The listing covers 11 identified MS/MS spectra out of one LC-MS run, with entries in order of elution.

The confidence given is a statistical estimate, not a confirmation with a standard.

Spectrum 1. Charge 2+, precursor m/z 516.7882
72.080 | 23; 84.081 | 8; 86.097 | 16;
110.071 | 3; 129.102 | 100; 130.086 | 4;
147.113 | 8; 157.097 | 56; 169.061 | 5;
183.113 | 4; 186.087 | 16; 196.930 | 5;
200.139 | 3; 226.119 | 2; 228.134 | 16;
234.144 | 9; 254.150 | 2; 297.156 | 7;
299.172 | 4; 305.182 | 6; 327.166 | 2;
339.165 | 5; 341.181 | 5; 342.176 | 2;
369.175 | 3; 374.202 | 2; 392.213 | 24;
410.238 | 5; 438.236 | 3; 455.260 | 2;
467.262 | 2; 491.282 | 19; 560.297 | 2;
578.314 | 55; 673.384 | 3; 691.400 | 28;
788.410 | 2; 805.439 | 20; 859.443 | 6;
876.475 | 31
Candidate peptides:
* GVANLSVSASK (near certain)
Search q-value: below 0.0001
Fragment assignments:
- a2, 129.102
- b2, 157.097
- y6, 578.314
- y9, 876.475
- y7, 691.400
- y4, 392.213
- imm(V), 72.080
- y8, 805.439
- y5, 491.282
- int(AN), 186.087
- imm(L/I), 86.097
- b3, 228.134
- y2, 234.144
- y1, 147.113
- imm(K-NH3), 84.081
- y3, 305.182
- y9-NH3, 859.443
- int(ANL), 299.172
- y1-NH3, 130.086
- a3, 200.139
- b5-NH3, 438.236
- y7-H2O, 673.384
- b5, 455.260
- y8-NH3, 788.410
- b4, 342.176
- y4-H2O, 374.202
- y6-H2O, 560.297

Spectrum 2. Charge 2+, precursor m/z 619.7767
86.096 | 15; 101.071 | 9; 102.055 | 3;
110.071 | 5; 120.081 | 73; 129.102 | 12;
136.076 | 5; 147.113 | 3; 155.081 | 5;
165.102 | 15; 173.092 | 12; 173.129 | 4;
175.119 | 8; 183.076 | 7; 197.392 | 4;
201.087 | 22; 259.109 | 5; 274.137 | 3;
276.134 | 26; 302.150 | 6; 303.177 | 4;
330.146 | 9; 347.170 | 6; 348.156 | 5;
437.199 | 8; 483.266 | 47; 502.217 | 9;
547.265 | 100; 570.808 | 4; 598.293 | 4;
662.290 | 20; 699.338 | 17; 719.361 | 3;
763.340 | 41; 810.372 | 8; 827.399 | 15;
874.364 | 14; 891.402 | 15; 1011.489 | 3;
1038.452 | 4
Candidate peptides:
* EAFQTDPM(ox)QR (near certain)
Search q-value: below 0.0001
Fragment assignments:
- y4, 547.265
- imm(F), 120.081
- y4-CH4SO, 483.266
- y6, 763.340
- int(FQ), 276.134
- b2, 201.087
- y5, 662.290
- y6-CH4SO, 699.338
- y7, 891.402
- y7-CH4SO, 827.399
- y7-NH3, 874.364
- a2, 173.092
- imm(Q), 101.071
- b3-H2O, 330.146
- y1, 175.119
- y7-H2O^2, 437.199
- b2-H2O, 183.076
- int(AFQ), 347.170
- b3, 348.156
- y2, 303.177
- y5-CH4SO, 598.293
- a1, 102.055

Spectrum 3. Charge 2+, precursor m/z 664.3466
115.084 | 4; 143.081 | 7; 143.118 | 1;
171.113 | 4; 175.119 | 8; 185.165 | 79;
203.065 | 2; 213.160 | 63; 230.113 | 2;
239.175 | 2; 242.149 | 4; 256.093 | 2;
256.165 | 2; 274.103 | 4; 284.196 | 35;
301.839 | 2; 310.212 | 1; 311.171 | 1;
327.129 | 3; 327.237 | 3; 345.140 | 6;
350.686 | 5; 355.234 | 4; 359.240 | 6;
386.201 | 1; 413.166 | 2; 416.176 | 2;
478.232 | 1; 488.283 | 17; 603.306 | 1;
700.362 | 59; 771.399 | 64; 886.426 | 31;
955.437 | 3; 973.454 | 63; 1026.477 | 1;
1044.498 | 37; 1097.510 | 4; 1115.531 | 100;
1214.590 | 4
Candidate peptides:
* IVAASDAPDEAIR (near certain)
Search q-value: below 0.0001
Fragment assignments:
- y11, 1115.531
- a2, 185.165
- y7, 771.399
- b2, 213.160
- y9, 973.454
- y6, 700.362
- y10, 1044.498
- b3, 284.196
- y8, 886.426
- y4, 488.283
- y1, 175.119
- int(AA), 143.081
- int(AASD), 345.140
- y3, 359.240
- y6^2, 350.686
- b4, 355.234
- int(VAA), 242.149
- int(VA), 171.113
- y12, 1214.590
- int(ASD), 274.103
- a4, 327.237
- int(AAS), 230.113
- int(SD), 203.065
- int(ASD-H2O), 256.093
- int(APDE), 413.166
- y9-H2O^2, 478.232
- y7^2, 386.201
- y10-H2O, 1026.477
- int(VA-CO), 143.118
- y5, 603.306

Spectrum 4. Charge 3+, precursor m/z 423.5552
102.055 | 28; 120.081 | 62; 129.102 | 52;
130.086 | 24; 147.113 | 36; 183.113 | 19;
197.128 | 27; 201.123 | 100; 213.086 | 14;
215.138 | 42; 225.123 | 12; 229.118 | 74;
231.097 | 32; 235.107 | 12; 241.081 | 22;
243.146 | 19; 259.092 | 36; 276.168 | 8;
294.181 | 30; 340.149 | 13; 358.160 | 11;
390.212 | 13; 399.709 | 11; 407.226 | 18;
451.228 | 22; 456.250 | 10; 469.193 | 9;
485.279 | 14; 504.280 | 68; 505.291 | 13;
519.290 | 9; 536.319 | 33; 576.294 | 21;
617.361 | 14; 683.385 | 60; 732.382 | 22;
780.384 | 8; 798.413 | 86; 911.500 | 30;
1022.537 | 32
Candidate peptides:
* VEELDFNKFK (near certain)
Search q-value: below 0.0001
Fragment assignments:
- a2, 201.123
- y6, 798.413
- b2, 229.118
- imm(F), 120.081
- y5, 683.385
- y1-H2O, 129.102
- int(EE), 259.092
- y1, 147.113
- y4, 536.319
- y8-H2O, 1022.537
- int(EE-CO), 231.097
- y7, 911.500
- y2, 294.181
- imm(E), 102.055
- y1-NH3, 130.086
- int(EE-H2O), 241.081
- y9-H2O^2, 576.294
- int(NK), 243.146
- int(FNK), 390.212
- b3-H2O, 340.149
- b3, 358.160
- y6^2, 399.709
- y7^2, 456.250
- y4-NH3, 519.290
- y2-H2O, 276.168

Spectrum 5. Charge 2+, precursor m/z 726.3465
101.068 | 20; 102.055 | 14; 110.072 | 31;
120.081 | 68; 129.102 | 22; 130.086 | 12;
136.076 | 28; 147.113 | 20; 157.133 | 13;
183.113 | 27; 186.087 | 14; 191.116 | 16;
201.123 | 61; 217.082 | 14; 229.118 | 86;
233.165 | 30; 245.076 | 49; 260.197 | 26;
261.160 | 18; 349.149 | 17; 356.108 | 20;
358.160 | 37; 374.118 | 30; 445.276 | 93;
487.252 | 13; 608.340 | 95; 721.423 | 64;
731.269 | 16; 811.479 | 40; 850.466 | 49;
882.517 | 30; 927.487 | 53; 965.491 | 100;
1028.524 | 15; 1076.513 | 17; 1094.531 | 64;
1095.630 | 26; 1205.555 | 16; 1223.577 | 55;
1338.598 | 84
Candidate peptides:
* IDEEDELYGQIK (near certain)
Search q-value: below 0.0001
Fragment assignments:
- y8, 965.491
- y5, 608.340
- y4, 445.276
- b2, 229.118
- y11, 1338.598
- y6, 721.423
- y9, 1094.531
- a2, 201.123
- y10, 1223.577
- int(DE), 245.076
- y7, 850.466
- b3, 358.160
- int(DEE), 374.118
- imm(Y), 136.076
- y2, 260.197
- y1-H2O, 129.102
- int(DEE-H2O), 356.108
- y1, 147.113
- int(YGQ), 349.149
- y10-H2O, 1205.555
- b6, 731.269
- int(DE-CO), 217.082
- imm(E), 102.055
- int(GQ), 186.087
- y1-NH3, 130.086

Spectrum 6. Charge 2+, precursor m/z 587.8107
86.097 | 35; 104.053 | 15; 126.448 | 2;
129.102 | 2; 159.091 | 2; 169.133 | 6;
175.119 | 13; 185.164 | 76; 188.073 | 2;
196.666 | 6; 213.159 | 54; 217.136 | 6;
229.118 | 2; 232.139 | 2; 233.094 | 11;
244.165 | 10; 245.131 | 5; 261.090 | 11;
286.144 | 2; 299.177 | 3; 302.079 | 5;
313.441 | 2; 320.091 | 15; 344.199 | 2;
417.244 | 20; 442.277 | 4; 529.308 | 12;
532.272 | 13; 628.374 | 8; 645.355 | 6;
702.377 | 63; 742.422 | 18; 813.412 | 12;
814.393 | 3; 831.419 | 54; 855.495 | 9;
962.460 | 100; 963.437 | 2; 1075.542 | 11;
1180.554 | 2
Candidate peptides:
* VLMEGLDLER (near certain)
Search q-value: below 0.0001
Fragment assignments:
- y8, 962.460
- a2, 185.164
- y6, 702.377
- y7, 831.419
- b2, 213.159
- imm(L/I), 86.097
- y3, 417.244
- imm(M), 104.053
- y1, 175.119
- y4, 532.272
- y7-H2O, 813.412
- y9, 1075.542
- int(ME-CO), 233.094
- int(ME), 261.090
- y5, 645.355
- int(LM-CO), 217.136
- int(LM), 245.131
- y7-NH3, 814.393
- b3, 344.199
- int(LD), 229.118

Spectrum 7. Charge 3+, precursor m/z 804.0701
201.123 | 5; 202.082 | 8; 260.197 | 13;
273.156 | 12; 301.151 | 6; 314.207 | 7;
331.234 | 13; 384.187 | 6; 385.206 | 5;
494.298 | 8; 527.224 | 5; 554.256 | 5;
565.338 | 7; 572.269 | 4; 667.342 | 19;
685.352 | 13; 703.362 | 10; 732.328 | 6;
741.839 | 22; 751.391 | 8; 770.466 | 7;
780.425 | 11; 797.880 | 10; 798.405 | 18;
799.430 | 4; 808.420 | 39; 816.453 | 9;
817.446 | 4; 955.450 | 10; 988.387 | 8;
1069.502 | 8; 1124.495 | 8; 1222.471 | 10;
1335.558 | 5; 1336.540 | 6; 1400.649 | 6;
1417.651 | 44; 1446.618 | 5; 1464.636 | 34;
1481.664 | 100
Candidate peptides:
* SGGVTTSLILPGSGNNM(ox)GGEAYAIK (near certain)
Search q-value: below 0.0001
Fragment assignments:
- y15, 1481.664
- y8, 808.420
- y15-NH3, 1464.636
- y2, 260.197
- y3, 331.234
- b8-H2O, 685.352
- a4, 273.156
- b8, 703.362
- y16^2, 797.880
- y9, 955.450
- b9, 816.453
- b3, 202.082
- y10, 1069.502
- y4, 494.298
- y7, 751.391
- y3-NH3, 314.207
- y5, 565.338
- b4, 301.151
- b5-H2O, 384.187
- y15-H2O^2, 732.328
- int(VT), 201.123
- int(PGSGNN), 527.224
- b7-H2O, 572.269

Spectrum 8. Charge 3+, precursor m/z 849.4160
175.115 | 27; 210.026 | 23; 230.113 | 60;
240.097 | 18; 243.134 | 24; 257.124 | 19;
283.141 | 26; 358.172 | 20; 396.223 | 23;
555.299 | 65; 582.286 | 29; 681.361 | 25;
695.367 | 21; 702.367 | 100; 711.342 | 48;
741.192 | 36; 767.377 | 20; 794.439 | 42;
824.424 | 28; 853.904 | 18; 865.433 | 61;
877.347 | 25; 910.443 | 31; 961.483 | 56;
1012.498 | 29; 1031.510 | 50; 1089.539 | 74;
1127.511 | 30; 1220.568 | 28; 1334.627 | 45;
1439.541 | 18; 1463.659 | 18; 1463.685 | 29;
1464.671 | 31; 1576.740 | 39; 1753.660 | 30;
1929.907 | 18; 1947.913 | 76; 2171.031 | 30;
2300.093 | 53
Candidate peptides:
* TQQQLELEIENMGAHLNAYTSR (near certain)
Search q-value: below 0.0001
Fragment assignments:
- y17, 1947.913
- y10, 1089.539
- b2, 230.113
- y8, 961.483
- y20-NH3, 2300.093
- y6, 711.342
- y12, 1334.627
- y14, 1576.740
- y13 isotope, 1464.671
- y19-H2O, 2171.031
- b5-NH3, 582.286
- y11, 1220.568
- y7, 824.424
- int(LE), 243.134
- b3, 358.172
- int(QQ), 257.124
- y17-H2O, 1929.907
- y13, 1463.659

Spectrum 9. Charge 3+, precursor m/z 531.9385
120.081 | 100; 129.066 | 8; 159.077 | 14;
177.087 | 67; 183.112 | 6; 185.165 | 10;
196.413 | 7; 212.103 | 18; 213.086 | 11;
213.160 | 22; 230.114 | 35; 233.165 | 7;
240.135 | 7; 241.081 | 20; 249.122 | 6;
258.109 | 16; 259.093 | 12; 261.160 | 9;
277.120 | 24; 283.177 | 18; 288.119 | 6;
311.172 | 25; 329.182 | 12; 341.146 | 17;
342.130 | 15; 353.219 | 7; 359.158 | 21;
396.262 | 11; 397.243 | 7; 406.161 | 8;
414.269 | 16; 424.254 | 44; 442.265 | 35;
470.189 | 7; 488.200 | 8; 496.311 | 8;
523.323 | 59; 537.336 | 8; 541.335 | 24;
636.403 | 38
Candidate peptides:
* AGTVLVLFEETQESA (very likely)
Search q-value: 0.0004
Fragment assignments:
- imm(F), 120.081
- y2, 177.087
- b6-H2O, 523.323
- b5-H2O, 424.254
- b7-H2O, 636.403
- b3, 230.114
- b5, 442.265
- b4-H2O, 311.172
- int(FE), 277.120
- b6, 541.335
- int(VL), 213.160
- int(ETQ), 359.158
- int(EE-H2O), 241.081
- b3-H2O, 212.103
- int(ETQ-H2O), 341.146
- a5, 414.269
- int(QE), 258.109
- y2-H2O, 159.077
- b4, 329.182
- int(EE), 259.093
- int(VL-CO), 185.165
- int(LF), 261.160
- b2, 129.066
- int(EETQ), 488.200
- int(FEE), 406.161
- int(LF-CO), 233.165
- y3-H2O, 288.119
- int(FE-CO), 249.122

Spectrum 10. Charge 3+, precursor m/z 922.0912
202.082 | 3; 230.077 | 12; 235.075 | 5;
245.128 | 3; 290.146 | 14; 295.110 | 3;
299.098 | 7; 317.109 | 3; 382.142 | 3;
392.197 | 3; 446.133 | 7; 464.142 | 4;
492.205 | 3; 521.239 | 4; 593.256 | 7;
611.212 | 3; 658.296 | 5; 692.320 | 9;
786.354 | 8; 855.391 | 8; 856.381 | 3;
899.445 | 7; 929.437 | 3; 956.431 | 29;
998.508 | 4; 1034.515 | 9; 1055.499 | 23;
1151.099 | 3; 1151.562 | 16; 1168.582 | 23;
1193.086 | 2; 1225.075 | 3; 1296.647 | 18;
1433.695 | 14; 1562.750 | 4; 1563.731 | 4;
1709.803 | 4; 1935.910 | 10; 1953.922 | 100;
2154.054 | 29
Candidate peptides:
* NDSM(ox)FSLPFFEHQLVTYVTSDDR (near certain)
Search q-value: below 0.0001
Fragment assignments:
- y16, 1953.922
- y8, 956.431
- y18, 2154.054
- y9, 1055.499
- y10, 1168.582
- y11, 1296.647
- y10-NH3, 1151.562
- y2, 290.146
- y12, 1433.695
- b2, 230.077
- y16-H2O, 1935.910
- y6, 692.320
- y7, 855.391
- int(PFFEHQ), 786.354
- y5, 593.256
- b4-H2O, 446.133
- b3-H2O, 299.098
- int(PFFEH), 658.296
- int(SM(ox)), 235.075
- y14, 1709.803
- y13, 1562.750
- b4, 464.142
- int(PFFE), 521.239
- int(PF), 245.128
- b3, 317.109
- b5, 611.212
- int(SM(ox)F), 382.142
- int(PFF), 392.197
- y4, 492.205
- a2, 202.082
- int(M(ox)F), 295.110

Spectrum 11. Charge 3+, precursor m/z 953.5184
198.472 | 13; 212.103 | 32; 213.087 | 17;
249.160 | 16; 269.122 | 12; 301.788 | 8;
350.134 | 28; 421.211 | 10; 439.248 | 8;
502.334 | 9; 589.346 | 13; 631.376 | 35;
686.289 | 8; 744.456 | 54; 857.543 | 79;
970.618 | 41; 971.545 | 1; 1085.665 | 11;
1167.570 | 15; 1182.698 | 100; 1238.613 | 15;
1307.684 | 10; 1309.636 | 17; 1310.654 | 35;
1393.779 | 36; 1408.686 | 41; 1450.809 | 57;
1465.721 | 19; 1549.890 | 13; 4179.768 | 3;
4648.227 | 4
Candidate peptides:
* ADYVGNTPVHLAAVGPNPDILLELLTR (near certain)
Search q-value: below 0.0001
Fragment assignments:
- y10, 1182.698
- y7, 857.543
- y13, 1450.809
- y6, 744.456
- b14, 1408.686
- y8, 970.618
- y12, 1393.779
- y5, 631.376
- int(PN), 212.103
- b3, 350.134
- b15, 1465.721
- int(PD), 213.087
- b13, 1309.636
- b12, 1238.613
- b11, 1167.570
- y14, 1549.890
- int(GPN), 269.122
- y9, 1085.665
- y4, 502.334
- int(PDIL), 439.248
- y18^2, 971.545

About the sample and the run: The biological source of the sample is Sordaria macrospora. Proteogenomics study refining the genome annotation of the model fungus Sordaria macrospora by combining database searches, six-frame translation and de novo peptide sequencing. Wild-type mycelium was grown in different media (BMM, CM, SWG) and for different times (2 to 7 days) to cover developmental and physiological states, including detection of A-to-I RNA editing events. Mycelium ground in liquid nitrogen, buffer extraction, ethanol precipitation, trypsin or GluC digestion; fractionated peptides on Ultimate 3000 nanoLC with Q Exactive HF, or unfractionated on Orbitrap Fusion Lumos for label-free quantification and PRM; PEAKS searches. Conditions of this sample: strain: R19027 (wild type); genotype: wild type; genome: PRJNA391581; material: mycelium; time: 7 days; medium: BMM liquid medium; method: trypsin digestion, pH 8. The protein sample was treated with trypsin for digestion.